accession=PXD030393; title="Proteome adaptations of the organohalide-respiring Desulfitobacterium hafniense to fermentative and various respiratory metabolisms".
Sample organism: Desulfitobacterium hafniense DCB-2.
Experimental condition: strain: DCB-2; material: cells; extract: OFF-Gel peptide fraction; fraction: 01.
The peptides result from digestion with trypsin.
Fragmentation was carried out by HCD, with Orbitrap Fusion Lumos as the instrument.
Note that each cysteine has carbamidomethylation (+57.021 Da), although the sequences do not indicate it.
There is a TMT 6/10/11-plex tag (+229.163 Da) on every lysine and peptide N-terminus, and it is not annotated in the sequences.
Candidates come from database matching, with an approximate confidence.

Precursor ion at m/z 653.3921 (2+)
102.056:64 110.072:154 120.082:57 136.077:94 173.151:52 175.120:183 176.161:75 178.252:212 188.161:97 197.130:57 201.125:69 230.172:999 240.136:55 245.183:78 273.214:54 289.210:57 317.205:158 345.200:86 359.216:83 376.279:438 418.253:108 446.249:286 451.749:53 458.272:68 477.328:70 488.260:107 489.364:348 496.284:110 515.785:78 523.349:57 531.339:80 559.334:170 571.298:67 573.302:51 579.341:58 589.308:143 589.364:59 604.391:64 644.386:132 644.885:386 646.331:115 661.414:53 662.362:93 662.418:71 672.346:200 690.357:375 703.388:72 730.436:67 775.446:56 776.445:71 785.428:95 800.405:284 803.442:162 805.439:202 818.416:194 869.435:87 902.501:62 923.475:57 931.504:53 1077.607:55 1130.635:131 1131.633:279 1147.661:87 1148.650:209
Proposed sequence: SEIEELK
P(correct): 60%
Labelled peaks:
230.17  whole tag
376.28  y1
644.89  prec-NH3++
489.36  y2
446.25  b2
559.33  b3
317.21  b1
644.39  prec-H2O++
418.25  a2
531.34  a3
102.06  imm. E
289.21  a1